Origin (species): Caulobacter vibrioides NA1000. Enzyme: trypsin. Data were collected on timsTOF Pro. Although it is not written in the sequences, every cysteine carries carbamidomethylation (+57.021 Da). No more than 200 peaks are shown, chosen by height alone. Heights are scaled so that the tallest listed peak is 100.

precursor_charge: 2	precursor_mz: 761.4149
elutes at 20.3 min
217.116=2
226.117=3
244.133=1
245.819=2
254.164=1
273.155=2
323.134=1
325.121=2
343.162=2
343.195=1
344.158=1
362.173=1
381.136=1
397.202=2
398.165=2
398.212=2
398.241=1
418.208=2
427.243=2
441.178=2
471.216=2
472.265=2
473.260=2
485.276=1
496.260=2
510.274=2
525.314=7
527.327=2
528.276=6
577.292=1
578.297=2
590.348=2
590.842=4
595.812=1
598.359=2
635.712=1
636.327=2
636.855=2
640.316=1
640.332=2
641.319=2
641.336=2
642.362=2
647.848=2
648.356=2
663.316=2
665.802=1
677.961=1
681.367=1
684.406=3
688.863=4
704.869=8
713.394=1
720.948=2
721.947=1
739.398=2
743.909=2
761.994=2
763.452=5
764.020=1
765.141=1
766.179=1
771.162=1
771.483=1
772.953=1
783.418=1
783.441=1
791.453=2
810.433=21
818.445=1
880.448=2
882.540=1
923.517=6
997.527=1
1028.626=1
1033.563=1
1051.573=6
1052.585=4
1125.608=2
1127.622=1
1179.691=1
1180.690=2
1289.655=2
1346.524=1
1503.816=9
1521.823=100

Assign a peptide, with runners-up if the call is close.
LNDKGAIAVDKYSK [0.99]

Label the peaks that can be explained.
p+ = 1521.823; y7+ = 810.433; y13++ = 704.869; y4+ = 525.314; y8+ = 923.517; y10+ = 1051.573; b5+ = 528.276; y10+ 13C = 1052.585; b3+ = 343.162; b12-NH3++ = 636.327; y12++ = 647.848; y6+ = 739.398; y3+ = 397.202; y11++ = 590.348; y5+ = 640.332; b11+ = 1125.608; y2-NH3+ = 217.116; b5-H2O+ = 510.274; internal VDK = 343.195; b10+ = 997.527; y10-H2O+ = 1033.563; b8+ = 783.441; y11+ = 1179.691

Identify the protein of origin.
Glutathione reductase (CCNA_02387, A0A0H3C9N8), residues 286 to 299.